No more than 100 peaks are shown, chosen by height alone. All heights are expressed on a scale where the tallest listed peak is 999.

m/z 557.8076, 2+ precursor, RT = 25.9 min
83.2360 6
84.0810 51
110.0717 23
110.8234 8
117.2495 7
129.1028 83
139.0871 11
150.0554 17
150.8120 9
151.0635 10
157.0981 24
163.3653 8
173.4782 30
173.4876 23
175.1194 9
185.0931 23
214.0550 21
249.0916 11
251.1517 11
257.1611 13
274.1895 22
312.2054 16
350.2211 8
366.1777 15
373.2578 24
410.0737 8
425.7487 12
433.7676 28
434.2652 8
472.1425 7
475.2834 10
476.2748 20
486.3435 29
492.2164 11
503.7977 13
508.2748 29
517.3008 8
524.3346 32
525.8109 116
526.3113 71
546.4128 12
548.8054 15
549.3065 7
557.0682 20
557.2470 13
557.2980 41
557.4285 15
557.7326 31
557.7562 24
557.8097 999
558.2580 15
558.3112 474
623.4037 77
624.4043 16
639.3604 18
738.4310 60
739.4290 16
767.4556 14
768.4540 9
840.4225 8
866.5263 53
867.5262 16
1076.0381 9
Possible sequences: {"TM[Oxidation]KDHLVRV": 0.99}
PTMs: oxidation on M2
Elemental formula: C47H83N15O14S
Monoisotopic mass: 1113.5965 Da
Matched intensity: 77%
Cleavages seen: 6 of 8
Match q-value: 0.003
From protein: Lipopolysaccharide-responsive and beige-like anchor protein (LRBA, P50851)
Position in protein: 1887-1895
Measured neutral mass: 1113.601 Da
Residues the ladder does not order: T1-M2, R8-V9
Assignments: [(84.08, "imm K-17"), (110.07, "imm H"), (185.09, "b2-64"), (249.09, "b2"), (257.16, "y2-17"), (274.19, "y2"), (312.21, "y5(2+)"), (350.22, "internal HLV"), (366.18, "internal DHL"), (373.26, "y3"), (433.77, "y7(2+)"), (434.27, "y7(2+) isotope"), (486.34, "y4"), (492.22, "b4"), (525.81, "precursor-64(2+)"), (526.31, "precursor-64(2+) isotope"), (548.81, "precursor-18(2+)"), (549.31, "precursor-18(2+) isotope"), (557.81, "precursor(2+)"), (558.31, "precursor(2+) isotope"), (623.40, "y5"), (624.40, "y5 isotope"), (738.43, "y6"), (739.43, "y6 isotope"), (866.53, "y7"), (867.53, "y7 isotope")]

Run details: Organism(s): Homo sapiens. Experimental condition: run type: fraction series; strain: SK-N-MC expressing HLA-A*02:01; material: cells; health: Ewing sarcoma; treatment: interferon gamma; dose: 100 IU/mL; time: 24 h; extract: HLA class I peptides (bb7.2 immunoprecipitation); fraction: 6. No enzymatic digestion preceded the measurement of these peptides. MS instrument: Orbitrap Fusion | fragmentation: HCD.